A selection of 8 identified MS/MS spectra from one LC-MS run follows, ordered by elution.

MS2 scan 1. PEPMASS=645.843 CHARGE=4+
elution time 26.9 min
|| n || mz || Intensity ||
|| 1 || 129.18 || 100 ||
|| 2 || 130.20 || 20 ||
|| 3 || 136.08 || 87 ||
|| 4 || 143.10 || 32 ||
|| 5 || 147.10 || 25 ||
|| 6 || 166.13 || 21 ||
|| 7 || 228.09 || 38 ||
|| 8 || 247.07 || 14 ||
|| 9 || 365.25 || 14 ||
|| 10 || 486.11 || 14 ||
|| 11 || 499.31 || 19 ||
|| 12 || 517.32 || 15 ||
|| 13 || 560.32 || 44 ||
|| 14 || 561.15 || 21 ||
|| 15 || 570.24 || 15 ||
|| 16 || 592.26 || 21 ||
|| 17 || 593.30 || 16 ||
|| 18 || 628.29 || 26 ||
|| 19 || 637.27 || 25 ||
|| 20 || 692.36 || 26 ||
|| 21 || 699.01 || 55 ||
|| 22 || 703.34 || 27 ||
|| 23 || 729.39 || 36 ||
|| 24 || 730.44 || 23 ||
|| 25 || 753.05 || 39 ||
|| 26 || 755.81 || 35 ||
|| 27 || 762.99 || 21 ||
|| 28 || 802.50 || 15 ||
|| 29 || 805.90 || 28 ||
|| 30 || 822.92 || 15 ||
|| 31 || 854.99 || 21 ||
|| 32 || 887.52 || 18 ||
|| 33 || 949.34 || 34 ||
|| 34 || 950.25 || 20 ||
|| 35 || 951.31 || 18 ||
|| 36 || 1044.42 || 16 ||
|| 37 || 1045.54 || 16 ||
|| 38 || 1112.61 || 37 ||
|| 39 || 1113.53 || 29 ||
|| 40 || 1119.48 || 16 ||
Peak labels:
| m/z | ion |
|---|---|
| 129.18 | y1-18 |
| 136.08 | Imm-Y |
| 147.10 | y1 |
| 228.09 | b2 |
| 365.25 | y6(2+) |
| 499.31 | y4-18 |
| 517.32 | y4 |
| 692.36 | b6 |
| 699.01 | y13(2+) |
| 729.39 | y6 |
| 755.81 | y14(2+) |
| 805.90 | y15(2+) |
| 1112.61 | y10 |
| 1113.53 | y10 iso1 |
Likeliest peptide: VKETAYYDTLGVKPNATPDEIKK (prob. 0.99)

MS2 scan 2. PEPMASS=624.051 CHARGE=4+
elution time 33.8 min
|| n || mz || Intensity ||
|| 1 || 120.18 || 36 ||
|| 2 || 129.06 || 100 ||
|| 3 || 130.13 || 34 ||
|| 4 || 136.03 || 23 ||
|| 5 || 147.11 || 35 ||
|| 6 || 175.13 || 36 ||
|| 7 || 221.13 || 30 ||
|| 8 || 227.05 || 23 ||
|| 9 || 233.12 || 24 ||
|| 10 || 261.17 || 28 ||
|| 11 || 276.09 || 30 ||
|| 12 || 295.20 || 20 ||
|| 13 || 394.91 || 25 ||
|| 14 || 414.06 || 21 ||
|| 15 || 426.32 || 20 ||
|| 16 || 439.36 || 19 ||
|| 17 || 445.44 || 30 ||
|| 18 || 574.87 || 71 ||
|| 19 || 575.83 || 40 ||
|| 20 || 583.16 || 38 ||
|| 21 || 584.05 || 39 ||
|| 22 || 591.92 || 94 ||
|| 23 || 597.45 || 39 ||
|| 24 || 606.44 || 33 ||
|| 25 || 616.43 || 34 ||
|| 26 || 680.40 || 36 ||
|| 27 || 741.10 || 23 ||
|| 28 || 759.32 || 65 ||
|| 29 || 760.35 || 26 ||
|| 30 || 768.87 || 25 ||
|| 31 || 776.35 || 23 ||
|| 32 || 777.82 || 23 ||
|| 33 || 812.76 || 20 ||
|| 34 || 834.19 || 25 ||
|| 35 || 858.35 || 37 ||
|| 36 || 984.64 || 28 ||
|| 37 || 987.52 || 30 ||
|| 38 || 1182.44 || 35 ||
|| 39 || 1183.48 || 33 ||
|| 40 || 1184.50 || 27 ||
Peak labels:
| m/z | ion |
|---|---|
| 120.18 | Imm-F |
| 129.06 | y1-18 |
| 147.11 | y1 |
| 276.09 | y2 |
| 414.06 | y6(2+) |
| 591.92 | y9(2+) |
| 680.40 | y5 |
| 741.10 | y19(3+) |
| 812.76 | y21(3+) |
| 834.19 | b16(2+) |
| 984.64 | y17(2+) |
| 1182.44 | y9 |
| 1183.48 | y9 iso1 |
Likeliest peptide: GSEDHPSASTTKLPEEFFEKEK (prob. 0.90)

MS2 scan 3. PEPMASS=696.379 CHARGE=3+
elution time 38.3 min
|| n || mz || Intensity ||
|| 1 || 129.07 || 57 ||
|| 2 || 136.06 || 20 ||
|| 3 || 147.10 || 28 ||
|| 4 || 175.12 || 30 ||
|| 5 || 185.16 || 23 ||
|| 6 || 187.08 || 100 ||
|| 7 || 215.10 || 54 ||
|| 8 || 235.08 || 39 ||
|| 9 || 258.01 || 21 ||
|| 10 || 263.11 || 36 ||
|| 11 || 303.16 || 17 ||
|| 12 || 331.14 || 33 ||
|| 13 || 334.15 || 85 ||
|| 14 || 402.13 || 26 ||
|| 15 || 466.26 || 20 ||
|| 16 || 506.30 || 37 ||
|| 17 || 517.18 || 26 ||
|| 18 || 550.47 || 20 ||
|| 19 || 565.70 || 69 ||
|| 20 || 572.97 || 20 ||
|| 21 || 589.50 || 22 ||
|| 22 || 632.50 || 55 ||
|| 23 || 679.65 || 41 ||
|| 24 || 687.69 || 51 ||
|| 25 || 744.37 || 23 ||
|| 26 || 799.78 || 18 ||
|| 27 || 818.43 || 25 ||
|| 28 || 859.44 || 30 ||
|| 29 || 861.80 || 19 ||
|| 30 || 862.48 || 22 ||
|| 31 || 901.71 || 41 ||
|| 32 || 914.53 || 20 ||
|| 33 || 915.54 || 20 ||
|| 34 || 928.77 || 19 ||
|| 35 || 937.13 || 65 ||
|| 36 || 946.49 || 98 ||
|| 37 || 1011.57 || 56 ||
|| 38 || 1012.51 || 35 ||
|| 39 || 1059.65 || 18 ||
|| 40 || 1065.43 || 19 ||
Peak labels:
| m/z | ion |
|---|---|
| 175.12 | y1 |
| 187.08 | a2 |
| 215.10 | b2 |
| 303.16 | y2 |
| 506.30 | y10(2+) |
| 679.65 | y13(2+) |
| 901.71 | y17(2+) |
| 914.53 | y9 |
| 937.13 | y18(2+) |
| 946.49 | b9-17 |
| 1011.57 | y10 |
| 1012.51 | y10 iso1 |
Likeliest peptide: TLASENIPHLPPGGELASKR (prob. 0.90)

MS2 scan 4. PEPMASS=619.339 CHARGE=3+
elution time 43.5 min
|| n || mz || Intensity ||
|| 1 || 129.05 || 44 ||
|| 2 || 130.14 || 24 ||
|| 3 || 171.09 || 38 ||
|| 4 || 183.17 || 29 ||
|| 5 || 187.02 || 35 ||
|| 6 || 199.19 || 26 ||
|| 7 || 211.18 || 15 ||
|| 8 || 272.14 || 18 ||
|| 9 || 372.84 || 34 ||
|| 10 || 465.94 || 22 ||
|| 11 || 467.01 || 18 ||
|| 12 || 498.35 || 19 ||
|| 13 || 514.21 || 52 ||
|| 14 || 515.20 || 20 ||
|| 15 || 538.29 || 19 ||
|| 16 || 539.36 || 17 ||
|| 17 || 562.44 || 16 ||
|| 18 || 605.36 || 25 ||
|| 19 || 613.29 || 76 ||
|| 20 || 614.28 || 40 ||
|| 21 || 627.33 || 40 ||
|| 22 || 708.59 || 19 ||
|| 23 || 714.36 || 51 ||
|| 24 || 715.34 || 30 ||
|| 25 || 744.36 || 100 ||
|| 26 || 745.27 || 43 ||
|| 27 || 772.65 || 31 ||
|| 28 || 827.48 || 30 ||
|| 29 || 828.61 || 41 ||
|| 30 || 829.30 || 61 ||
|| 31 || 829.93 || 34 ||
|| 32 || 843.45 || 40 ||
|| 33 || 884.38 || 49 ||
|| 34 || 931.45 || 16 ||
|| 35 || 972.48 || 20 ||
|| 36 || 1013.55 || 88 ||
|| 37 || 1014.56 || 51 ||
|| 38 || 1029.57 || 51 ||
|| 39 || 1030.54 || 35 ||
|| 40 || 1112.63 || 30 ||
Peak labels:
| m/z | ion |
|---|---|
| 129.05 | a1 |
| 272.14 | y2 |
| 372.84 | y6(2+) |
| 498.35 | b4 or b9-18(2+) |
| 514.21 | y4 |
| 627.33 | b5 |
| 714.36 | b6 |
| 715.34 | b6 iso1 |
| 744.36 | y6 |
| 745.27 | y6 iso1 |
| 827.48 | b7 |
| 843.45 | y7 |
| 884.38 | b8 |
| 972.48 | y8 |
| 1013.55 | b9 |
| 1014.56 | b9 iso1 |
| 1029.57 | y9 |
| 1030.54 | y9 iso1 |
| 1112.63 | b10 |
Likeliest peptide: REVLESLGEVMVNKPR (prob. 0.99)

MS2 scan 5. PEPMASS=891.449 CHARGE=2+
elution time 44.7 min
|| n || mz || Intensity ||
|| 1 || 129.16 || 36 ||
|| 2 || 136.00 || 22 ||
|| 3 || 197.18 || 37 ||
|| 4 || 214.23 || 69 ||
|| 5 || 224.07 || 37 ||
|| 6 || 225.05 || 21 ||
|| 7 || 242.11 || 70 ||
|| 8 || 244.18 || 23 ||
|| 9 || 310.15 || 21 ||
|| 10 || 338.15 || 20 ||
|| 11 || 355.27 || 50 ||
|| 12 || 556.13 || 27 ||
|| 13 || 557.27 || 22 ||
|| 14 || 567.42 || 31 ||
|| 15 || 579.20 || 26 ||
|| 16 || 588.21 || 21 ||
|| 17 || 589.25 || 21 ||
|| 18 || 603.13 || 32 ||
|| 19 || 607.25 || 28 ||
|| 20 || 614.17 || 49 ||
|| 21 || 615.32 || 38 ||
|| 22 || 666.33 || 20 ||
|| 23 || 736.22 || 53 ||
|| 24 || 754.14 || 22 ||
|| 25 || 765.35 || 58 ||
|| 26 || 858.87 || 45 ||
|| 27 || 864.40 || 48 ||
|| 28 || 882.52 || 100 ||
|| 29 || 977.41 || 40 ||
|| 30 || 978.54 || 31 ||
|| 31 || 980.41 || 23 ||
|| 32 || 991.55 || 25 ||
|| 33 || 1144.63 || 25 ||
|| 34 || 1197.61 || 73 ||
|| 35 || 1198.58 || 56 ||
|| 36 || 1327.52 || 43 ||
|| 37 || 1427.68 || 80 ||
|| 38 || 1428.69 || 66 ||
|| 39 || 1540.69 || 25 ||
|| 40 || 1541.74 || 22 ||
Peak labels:
| m/z | ion |
|---|---|
| 129.16 | y1-18 |
| 136.00 | Imm-Y |
| 214.23 | a2 |
| 224.07 | b2-18 |
| 242.11 | b2 |
| 338.15 | b3-17 |
| 355.27 | b3 |
| 607.25 | y6 |
| 736.22 | y7 |
| 864.40 | y8 |
| 882.52 | parent-18(2+) |
| 977.41 | y9 |
| 978.54 | y9 iso1 |
| 1197.61 | y11 |
| 1198.58 | y11 iso1 |
| 1427.68 | y13 |
| 1428.69 | y13 iso1 |
| 1540.69 | y14 |
| 1541.74 | y14 iso1 |
Likeliest peptide: QLITEGYLQESSGQTK (prob. 0.90)

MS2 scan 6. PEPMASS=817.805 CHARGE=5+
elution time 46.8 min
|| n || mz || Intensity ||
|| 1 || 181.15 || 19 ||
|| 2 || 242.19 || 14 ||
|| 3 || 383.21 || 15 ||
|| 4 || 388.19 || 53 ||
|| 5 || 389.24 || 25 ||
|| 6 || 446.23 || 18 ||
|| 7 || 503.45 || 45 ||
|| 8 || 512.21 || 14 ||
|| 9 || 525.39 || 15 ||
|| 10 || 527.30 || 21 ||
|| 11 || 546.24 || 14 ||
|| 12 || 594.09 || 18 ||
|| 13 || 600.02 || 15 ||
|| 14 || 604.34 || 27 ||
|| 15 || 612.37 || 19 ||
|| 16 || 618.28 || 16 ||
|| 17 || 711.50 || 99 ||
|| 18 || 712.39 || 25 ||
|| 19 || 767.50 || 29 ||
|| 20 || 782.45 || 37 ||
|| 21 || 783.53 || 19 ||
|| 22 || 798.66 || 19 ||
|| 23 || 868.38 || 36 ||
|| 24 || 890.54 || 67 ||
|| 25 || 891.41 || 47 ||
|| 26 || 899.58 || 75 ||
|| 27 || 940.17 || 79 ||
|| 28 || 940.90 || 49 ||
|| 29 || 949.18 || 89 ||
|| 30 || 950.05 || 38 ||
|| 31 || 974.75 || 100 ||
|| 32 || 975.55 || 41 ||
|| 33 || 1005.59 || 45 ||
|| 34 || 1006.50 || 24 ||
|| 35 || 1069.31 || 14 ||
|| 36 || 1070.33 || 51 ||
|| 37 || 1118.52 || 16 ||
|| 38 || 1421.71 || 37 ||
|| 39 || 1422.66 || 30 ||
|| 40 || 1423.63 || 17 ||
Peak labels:
| m/z | ion |
|---|---|
| 383.21 | b4 |
| 388.19 | y4 |
| 512.21 | b5 |
| 525.39 | y5 |
| 612.37 | y6 |
| 711.50 | y7 or y14(2+) |
| 782.45 | y8 |
| 783.53 | y8 iso1 |
| 798.66 | b14(2+) |
| 868.38 | b8 |
| 899.58 | b16(2+) |
| 949.18 | b17(2+) |
| 974.75 | y19(2+) |
| 1005.59 | b18(2+) |
| 1069.31 | b19(2+) or b29(3+) |
| 1118.52 | b10 |
| 1421.71 | y14 |
| 1422.66 | y14 iso1 |
Likeliest peptide: SSAHEIKDLHDNFTDSVLQPTISQPNQNSVAVSHPSGK (prob. 0.90)

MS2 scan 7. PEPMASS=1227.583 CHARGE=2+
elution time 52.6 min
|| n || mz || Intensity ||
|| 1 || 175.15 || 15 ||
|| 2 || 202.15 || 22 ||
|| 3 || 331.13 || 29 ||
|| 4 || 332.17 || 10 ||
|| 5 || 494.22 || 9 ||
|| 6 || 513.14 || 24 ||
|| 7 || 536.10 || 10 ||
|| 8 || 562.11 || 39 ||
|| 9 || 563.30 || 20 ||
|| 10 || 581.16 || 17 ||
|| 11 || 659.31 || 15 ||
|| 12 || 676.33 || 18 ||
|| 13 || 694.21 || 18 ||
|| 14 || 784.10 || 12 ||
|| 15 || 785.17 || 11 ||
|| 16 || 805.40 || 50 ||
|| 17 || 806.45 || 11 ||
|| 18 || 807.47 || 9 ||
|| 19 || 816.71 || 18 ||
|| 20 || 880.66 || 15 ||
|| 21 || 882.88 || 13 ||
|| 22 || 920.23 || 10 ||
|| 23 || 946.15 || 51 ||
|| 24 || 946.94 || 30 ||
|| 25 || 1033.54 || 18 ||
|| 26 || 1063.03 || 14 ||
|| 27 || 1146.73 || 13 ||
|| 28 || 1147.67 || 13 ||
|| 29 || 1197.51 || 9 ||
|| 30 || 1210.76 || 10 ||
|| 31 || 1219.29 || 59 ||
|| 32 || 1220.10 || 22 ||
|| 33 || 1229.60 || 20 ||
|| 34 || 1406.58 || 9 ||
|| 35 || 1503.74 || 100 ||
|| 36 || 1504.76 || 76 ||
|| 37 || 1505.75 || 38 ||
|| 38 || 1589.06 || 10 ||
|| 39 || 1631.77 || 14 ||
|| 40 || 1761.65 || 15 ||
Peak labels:
| m/z | ion |
|---|---|
| 175.15 | y1 |
| 202.15 | b2 |
| 331.13 | b3 |
| 494.22 | b4 |
| 581.16 | b5 |
| 659.31 | y5-18 |
| 676.33 | b6-18 |
| 694.21 | b6 |
| 805.40 | y6 |
| 806.45 | y6 iso1 |
| 920.23 | y7 |
| 1033.54 | y8 |
| 1063.03 | y17(2+) |
| 1146.73 | y9 |
| 1406.58 | y11 |
| 1503.74 | y12 |
| 1504.76 | y12 iso1 |
| 1631.77 | y13 or b14-18 |
Likeliest peptide: SNEYSIEKPMEILDQDKQMR (prob. 0.99)

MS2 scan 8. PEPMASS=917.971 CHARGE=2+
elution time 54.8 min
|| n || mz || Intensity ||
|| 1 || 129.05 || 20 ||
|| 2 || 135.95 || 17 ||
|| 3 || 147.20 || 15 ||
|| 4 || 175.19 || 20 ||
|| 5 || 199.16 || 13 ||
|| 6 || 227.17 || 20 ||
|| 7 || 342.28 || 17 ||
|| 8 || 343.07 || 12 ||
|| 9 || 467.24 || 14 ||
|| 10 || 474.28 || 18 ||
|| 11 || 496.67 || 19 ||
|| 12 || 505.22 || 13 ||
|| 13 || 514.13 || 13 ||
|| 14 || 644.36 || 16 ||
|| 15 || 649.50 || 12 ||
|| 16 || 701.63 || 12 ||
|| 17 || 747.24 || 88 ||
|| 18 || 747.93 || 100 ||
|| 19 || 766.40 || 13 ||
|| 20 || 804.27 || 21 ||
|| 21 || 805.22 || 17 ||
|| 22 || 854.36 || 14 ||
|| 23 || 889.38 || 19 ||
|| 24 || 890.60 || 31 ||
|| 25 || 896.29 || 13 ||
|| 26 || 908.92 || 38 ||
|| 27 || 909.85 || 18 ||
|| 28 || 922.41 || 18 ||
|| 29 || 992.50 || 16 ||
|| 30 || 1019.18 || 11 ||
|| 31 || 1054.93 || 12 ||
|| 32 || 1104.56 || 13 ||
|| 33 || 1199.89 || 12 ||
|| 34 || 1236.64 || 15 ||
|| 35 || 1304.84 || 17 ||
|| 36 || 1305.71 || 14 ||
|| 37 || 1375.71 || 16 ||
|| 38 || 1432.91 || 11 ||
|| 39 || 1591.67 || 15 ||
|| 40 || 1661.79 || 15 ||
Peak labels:
| m/z | ion |
|---|---|
| 175.19 | y1 |
| 199.16 | a2 |
| 227.17 | b2 |
| 342.28 | b3 |
| 496.67 | y8(2+) |
| 505.22 | y4 |
| 514.13 | b5 |
| 747.24 | y13(2+) |
| 908.92 | parent-18(2+) |
| 992.50 | y8 |
| 1104.56 | y9-17 |
| 1375.71 | y12-17 |
| 1591.67 | y14-17 |
Likeliest peptide: ILDTASLEMLNESSRR (prob. 0.90)

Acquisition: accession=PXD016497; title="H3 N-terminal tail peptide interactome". Species of origin: Xenopus laevis. Streptavidin beads carrying biotinylated H3.3 tail peptides incubated with interphase or mitotic egg extracts, washed, on-bead trypsin/LysC digestion, C18 StageTip desalting; RSLCnano nanoLC coupled to an Orbitrap Fusion Tribrid; Sequest HF search (Proteome Discoverer). The protease here was trypsin. Precursors were fragmented using HCD. Fragment tolerance: 0.5 m/z.